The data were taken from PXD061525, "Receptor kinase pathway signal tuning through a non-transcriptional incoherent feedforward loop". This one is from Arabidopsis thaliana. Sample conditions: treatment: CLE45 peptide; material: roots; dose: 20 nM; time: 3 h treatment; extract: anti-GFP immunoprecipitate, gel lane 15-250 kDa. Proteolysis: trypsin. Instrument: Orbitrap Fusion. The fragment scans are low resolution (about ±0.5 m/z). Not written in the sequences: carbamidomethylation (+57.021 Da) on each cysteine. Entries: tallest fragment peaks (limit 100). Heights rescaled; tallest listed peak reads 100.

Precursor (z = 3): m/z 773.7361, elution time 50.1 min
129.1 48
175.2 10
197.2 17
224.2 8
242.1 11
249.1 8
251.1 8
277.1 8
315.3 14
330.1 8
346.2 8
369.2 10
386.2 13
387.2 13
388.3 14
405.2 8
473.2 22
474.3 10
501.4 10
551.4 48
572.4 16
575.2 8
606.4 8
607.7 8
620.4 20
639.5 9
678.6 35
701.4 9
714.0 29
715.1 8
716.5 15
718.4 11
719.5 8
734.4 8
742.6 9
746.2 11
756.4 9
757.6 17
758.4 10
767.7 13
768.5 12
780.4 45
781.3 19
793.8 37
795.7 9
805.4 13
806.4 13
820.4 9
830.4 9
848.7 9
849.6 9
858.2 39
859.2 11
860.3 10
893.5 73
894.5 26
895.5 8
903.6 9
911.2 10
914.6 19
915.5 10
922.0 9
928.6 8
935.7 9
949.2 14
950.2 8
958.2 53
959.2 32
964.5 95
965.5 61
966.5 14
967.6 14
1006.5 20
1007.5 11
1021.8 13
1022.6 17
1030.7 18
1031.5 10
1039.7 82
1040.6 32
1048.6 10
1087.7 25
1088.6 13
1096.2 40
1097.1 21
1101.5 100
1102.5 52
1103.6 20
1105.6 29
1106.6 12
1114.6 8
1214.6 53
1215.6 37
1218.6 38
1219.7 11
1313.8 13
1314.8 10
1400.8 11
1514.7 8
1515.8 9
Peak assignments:
175.2  y1 +R
386.2  y3 +PN
473.2  y4 +S
620.4  y5 +F
780.4  y6 +C
893.5  y7 +L
964.5  y8 +A
1101.5  y9 +H
551.4  y9^2
1214.6  y10 +I
607.7  y10^2
1313.8  y11 +V
1400.8  y12 +S
1514.7  y13 +N
793.8  y14^2 +A
858.2  y15^2 +E
914.6  y16^2 +L
958.2  y17^2 +S
1039.7  y18^2 +Y
1096.2  y19^2 +L
242.1  b2 +KL
405.2  b3 +Y
734.4  b6 +SLE
805.4  b7 +A
1006.5  b9 +NS
1105.6  b10 +V
1218.6  b11 +I
678.6  b12^2 +H
714.0  b13^2 +A
369.2  y3-NH3
224.2  b2-H2O
387.2  b3-H2O
388.3  b3-NH3
781.3  y6 13C
894.5  y7 13C
965.5  y8 13C
1007.5  b9 13C
1102.5  y9 13C
1106.6  b10 13C
1215.6  y10 13C
1219.7  b11 13C
1314.8  y11 13C
1515.8  y13 13C
Call: KLYSLEANSVIHALCFSPNR
How sure: 0.99
PTMs: only the fixed ones | Molecular formula: C103H163N29O30S | Matched intensity: 64% | Bond coverage: 18 of 19 | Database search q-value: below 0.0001 | Protein match: Small ribosomal subunit protein RACK1z (RACK1A, O24456) | Organism: Arabidopsis thaliana